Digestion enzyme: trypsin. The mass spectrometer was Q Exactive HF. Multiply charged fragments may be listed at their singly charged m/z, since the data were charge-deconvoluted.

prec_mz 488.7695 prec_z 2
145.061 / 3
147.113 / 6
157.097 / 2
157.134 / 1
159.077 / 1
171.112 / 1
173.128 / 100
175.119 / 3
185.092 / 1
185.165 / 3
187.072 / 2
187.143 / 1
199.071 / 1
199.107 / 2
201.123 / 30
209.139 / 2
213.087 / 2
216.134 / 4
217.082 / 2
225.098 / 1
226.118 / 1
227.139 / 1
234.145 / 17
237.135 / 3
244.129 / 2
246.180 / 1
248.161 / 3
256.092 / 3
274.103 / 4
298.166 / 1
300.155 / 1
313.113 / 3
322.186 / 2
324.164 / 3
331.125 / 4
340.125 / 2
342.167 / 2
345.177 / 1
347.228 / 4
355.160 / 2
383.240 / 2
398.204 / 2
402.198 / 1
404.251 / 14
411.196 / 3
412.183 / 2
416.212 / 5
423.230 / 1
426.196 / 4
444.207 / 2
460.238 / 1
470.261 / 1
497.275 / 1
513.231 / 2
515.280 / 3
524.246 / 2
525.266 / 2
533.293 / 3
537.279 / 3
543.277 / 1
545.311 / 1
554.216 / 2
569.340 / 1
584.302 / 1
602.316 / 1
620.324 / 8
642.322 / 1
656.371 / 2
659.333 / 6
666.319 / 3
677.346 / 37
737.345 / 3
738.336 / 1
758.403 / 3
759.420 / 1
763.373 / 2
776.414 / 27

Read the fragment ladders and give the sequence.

Precursor m/z = 488.7695, charge = 2+, neutral mass = 975.524 Da.

Starting from water plus a proton (19.018), the y series reads from the C-terminus:
y1 147.113: +128.095 = K
y2 234.145: +87.032 = S
y3 347.228: +113.083 = L/I
y4 404.251: +57.023 = G
y5 533.293: +129.042 = E
y6 620.324: +87.031 = S
y7 677.346: +57.022 = G
y8 776.414: +99.068 = V
The last y ion falls 200.12 short of MH+, which corresponds to a gap that fits L/I + S, or T + V (order open)

What the steps support is <200.12>VGSEGLSK; they leave the rest open. Any L could be I.

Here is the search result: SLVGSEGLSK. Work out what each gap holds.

SL accounts for the 200.12 gap (calc. 200.116).
The peptide's calculated mass is 975.524 Da.

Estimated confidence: confident
Identified fragments: 147.113 is y1+; 234.145 is y2+; 347.228 is y3+; 404.251 is y4+; 533.293 is y5+; 620.324 is y6+; 677.346 is y7+; 776.414 is y8+; 201.123 is b2+; 216.134 is y2-H2O+; 515.280 is y5-H2O+; 602.316 is y6-H2O+; 659.333 is y7-H2O+; 758.403 is y8-H2O+; 173.128 is a2+; 145.061 is int GS; 157.097 is int VG; 159.077 is int EG-CO; 171.112 is int GL; 187.072 is int EG; 199.071 is int SE-H2O; 217.082 is int SE; 226.118 is int VGS-H2O; 244.129 is int VGS; 256.092 is int GSE-H2O; 274.103 is int GSE; 300.155 is int EGL; 331.125 is int GSEG